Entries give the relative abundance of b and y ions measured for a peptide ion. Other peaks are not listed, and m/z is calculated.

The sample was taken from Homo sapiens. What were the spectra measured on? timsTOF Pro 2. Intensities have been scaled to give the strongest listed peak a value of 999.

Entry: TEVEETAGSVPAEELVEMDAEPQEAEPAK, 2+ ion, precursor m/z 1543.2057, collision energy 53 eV
315.203 999 (y_3+)
444.245 700 (y_4+)
459.209 113 (b_4+)
515.282 453 (y_5+)
588.251 412 (b_5+)
644.325 206 (y_6+)
689.299 360 (b_6+)
760.336 463 (b_7+)
817.357 484 (b_8+)
869.436 741 (y_8+)
904.389 268 (b_9+)
998.479 216 (y_9+)
1003.458 288 (b_10+)
1069.516 113 (y_10+)
1184.543 381 (y_11+)
1300.590 124 (b_13+)
1315.583 360 (y_12+)
1444.626 402 (y_13+)
1543.694 731 (y_14+)

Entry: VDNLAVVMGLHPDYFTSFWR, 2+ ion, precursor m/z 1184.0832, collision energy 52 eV
329.146 749 (b_3+)
442.230 874 (b_4+)
513.267 999 (b_5+)
595.299 178 (y_4+)
612.335 660 (b_6+)
696.346 910 (y_5+)
711.404 714 (b_7+)
842.444 446 (b_8+)
899.466 178 (b_9+)
1012.550 357 (b_10+)
1121.505 785 (y_8+)
1218.558 178 (y_9+)

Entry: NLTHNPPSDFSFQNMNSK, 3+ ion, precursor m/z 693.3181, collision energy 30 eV
228.134 520 (b_2+)
431.214 802 (b_8++)
434.703 549 (y_7++)
478.219 577 (y_8++)
479.228 633 (y_4+)
488.728 872 (b_9++)
562.262 971 (b_10++)
580.284 703 (b_5+)
593.271 999 (y_5+)
605.778 732 (b_11++)
677.337 141 (b_6+)
679.312 633 (b_12++)
721.330 605 (y_6+)
749.835 943 (y_13++)
865.883 774 (b_15++)
868.398 141 (y_7+)
925.910 844 (y_16++)
955.430 324 (y_8+)
976.448 577 (b_9+)
1357.617 478 (b_12+)

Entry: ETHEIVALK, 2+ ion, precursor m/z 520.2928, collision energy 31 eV
260.197 311 (y_2+)
331.234 311 (y_3+)
368.156 346 (b_3+)
430.302 38 (y_4+)
497.199 999 (b_4+)
543.386 224 (y_5+)
610.283 228 (b_5+)
672.429 270 (y_6+)
709.352 273 (b_6+)
780.389 422 (b_7+)
809.488 190 (y_7+)
893.473 38 (b_8+)

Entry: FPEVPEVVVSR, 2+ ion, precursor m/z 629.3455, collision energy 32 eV
374.171 837 (b_3+)
460.288 360 (y_4+)
473.239 612 (b_4+)
559.356 225 (y_5+)
688.399 90 (y_6+)
699.335 225 (b_6+)
785.452 999 (y_7+)
884.520 306 (y_8+)
1013.563 90 (y_9+)

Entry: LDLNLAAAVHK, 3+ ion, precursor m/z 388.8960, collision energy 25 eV
284.172 250 (y_2+)
342.202 604 (b_3+)
456.245 812 (b_4+)
525.314 791 (y_5+)
569.329 999 (b_5+)
596.352 708 (y_6+)

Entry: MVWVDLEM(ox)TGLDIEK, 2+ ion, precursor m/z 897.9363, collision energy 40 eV
276.155 999 (y_2+)
389.239 818 (y_3+)
417.195 741 (b_3+)
504.266 318 (y_4+)
516.264 515 (b_4+)
617.350 605 (y_5+)
631.291 711 (b_5+)
674.372 954 (y_6+)
744.375 636 (b_6+)
775.420 151 (y_7+)
873.417 166 (b_7+)
922.455 318 (y_8+)
1051.498 575 (y_9+)
1164.582 348 (y_10+)
1279.609 409 (y_11+)

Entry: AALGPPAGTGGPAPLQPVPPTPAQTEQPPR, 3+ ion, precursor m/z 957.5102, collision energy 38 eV
369.224 194 (y_3+)
497.283 194 (y_4+)
507.293 51 (b_6+)
512.265 127 (y_9++)
578.330 194 (b_7+)
611.315 326 (y_11++)
626.326 285 (y_5+)
635.351 229 (b_8+)
659.841 999 (y_12++)
709.375 148 (y_13++)
727.373 51 (y_6+)
736.399 56 (b_9+)
757.902 326 (y_14++)
793.420 194 (b_10+)
926.999 122 (y_17++)
947.495 117 (b_12+)
1018.532 367 (b_13+)
1124.569 184 (y_10+)
1228.668 51 (b_15+)
1318.675 51 (y_12+)
1356.727 117 (b_16+)

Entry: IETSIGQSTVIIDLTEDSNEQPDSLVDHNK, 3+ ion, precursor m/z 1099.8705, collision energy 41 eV
243.134 977 (b_2+)
344.182 847 (b_3+)
431.214 825 (b_4+)
544.298 586 (b_5+)
601.319 999 (b_6+)
612.310 543 (y_5+)
641.307 304 (y_11++)
729.378 478 (b_7+)
1024.506 217 (y_9+)
1085.001 695 (y_19++)
1377.657 934 (y_25++)
1477.715 739 (y_27++)

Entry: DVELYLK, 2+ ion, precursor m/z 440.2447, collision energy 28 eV
260.197 220 (y_2+)
344.145 140 (b_3+)
423.260 999 (y_3+)
457.229 180 (b_4+)
536.344 353 (y_4+)
665.387 613 (y_5+)
764.455 73 (y_6+)